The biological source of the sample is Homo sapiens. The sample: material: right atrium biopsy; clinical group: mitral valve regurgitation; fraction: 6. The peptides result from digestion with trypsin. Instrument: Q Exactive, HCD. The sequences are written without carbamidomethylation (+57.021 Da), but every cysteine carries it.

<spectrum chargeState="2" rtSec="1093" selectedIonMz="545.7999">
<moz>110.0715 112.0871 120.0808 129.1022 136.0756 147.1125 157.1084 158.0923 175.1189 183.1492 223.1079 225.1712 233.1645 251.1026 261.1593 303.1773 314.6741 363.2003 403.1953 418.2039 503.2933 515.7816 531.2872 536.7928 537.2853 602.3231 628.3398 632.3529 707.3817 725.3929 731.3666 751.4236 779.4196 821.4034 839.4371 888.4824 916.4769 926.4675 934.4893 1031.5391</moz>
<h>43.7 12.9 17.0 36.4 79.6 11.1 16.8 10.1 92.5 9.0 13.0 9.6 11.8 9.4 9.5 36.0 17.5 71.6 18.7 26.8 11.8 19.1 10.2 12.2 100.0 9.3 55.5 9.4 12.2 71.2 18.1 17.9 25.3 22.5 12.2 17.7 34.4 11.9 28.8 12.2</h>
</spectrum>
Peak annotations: {"175.12": "y1 +R", "821.40": "y6", "934.49": "y7 +I", "632.35": "b5", "779.42": "b6 +F", "916.48": "b7 +H", "157.11": "y1-H2O", "158.09": "y1-NH3", "751.42": "a6", "888.48": "a7", "536.79": "prec-H2O 2+", "537.29": "prec-NH3 2+", "110.07": "H immonium", "112.09": "R-NH3 immonium", "120.08": "F immonium"}
Rank 1: RIFTNFHR (prob. 70%); RLFTNFHR (prob. 25%)
Neutral mass: 1089.585 Da